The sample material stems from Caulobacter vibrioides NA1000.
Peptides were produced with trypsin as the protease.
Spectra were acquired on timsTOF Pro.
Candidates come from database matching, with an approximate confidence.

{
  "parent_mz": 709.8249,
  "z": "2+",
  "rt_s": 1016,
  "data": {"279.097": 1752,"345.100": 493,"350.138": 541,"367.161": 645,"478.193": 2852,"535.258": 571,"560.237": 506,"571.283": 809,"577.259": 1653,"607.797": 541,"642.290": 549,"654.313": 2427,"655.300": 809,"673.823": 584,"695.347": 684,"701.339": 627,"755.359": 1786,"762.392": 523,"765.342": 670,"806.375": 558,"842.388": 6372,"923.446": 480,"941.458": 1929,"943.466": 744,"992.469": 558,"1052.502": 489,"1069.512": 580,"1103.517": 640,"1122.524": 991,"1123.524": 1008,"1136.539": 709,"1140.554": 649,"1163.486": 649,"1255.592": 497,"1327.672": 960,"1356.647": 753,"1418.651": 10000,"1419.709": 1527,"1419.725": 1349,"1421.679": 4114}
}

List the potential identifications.
YDAQVSTGYETGK
Match confidence: 0.99
Alternative assignments: none

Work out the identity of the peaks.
{"279.10": "b2", "350.14": "b3", "478.19": "b4", "535.26": "y10^2", "560.24": "b5-NH3", "577.26": "b5", "654.31": "y6", "755.36": "y7", "765.34": "b7", "842.39": "y8", "923.45": "y9-H2O", "941.46": "y9", "1052.50": "y10-NH3", "1069.51": "y10", "1122.52": "y11-H2O", "1123.52": "y11-NH3", "1140.55": "y11", "1255.59": "y12", "1418.65": "parent"}

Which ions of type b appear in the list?
b2, b3, b4, b5 and b7.

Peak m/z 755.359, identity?
mz=755.359; ion=y7; description=the last 7 residues (TGYETGK), charge 1+

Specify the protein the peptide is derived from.
TonB-dependent receptor (CCNA_01859, A0A0H3C8C8), residues 187 to 199.